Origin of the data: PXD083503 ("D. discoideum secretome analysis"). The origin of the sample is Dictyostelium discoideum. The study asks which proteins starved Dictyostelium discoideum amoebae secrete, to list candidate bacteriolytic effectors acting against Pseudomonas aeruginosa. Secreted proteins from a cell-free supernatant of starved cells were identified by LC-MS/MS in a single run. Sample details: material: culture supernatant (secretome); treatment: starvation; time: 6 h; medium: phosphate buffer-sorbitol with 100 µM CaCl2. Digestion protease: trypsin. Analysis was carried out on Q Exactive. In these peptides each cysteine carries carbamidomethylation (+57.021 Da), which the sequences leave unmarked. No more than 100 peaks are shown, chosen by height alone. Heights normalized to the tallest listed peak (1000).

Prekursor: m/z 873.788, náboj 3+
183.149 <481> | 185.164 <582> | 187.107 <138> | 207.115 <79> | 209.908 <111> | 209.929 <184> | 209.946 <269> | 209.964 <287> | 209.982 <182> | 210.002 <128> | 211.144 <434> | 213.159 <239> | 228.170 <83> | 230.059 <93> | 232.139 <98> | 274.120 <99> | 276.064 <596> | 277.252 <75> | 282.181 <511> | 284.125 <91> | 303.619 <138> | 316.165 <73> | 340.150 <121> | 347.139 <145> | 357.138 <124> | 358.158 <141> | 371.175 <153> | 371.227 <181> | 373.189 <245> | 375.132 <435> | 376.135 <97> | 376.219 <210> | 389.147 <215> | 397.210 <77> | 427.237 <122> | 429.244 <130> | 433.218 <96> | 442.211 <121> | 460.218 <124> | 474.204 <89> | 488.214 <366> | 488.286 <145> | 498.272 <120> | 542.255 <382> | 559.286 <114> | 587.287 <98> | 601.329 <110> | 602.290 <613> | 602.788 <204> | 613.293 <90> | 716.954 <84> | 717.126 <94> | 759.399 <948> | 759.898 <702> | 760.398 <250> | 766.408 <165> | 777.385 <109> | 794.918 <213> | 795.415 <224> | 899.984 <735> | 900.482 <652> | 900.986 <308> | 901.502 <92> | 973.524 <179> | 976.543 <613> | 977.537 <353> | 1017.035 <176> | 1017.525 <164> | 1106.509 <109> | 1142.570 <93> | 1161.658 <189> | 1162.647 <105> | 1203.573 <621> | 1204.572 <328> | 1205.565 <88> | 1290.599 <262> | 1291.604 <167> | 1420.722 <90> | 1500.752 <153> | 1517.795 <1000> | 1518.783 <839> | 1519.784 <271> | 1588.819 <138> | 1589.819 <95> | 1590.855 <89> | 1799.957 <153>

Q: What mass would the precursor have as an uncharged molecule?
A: The value is 2618.342 Da, the product of (m/z − 1.00728) and 3.

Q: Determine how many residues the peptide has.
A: Its length is 24 residues.

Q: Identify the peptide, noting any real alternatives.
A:
  VLCDVSFPLAPGSDGKPIYQVTQK (near certain)

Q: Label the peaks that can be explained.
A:
1517.795 → y14
759.399 → y14(2+)
899.984 → y17(2+)
759.898 → y14(2+)+i
900.482 → y17(2+)+i
976.543 → y8
185.164 → a2
282.181 → internal-PLA
375.132 → internal-CDV
542.255 → internal-PGSDGK
488.214 → b4
900.986 → y17(2+)+2i
760.398 → y14(2+)+2i
373.189 → b3
213.159 → b2
795.415 → y15(2+)+i
389.147 → internal-LCD
794.918 → y15(2+)
376.219 → y3
1161.658 → y10
973.524 → y18(2+)
1017.035 → y19(2+)
766.408 → y6
1500.752 → y14-17
1588.819 → y15
460.218 → a4
357.138 → internal-PGSD
559.286 → a5
601.329 → internal-PIYQV
587.287 → b5
376.135 → internal-CDV+i
1589.819 → y15+i

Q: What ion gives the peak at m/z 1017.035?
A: The ion at m/z 1017.035 is y19(2+), corresponding to the last 19 residues (SFPLAPGSDGKPIYQVTQK), charge 2+.

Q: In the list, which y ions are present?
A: y3, y6, y8, y10, y14, y15, y17, y18 and y19.

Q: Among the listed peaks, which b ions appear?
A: b2, b3, b4 and b5.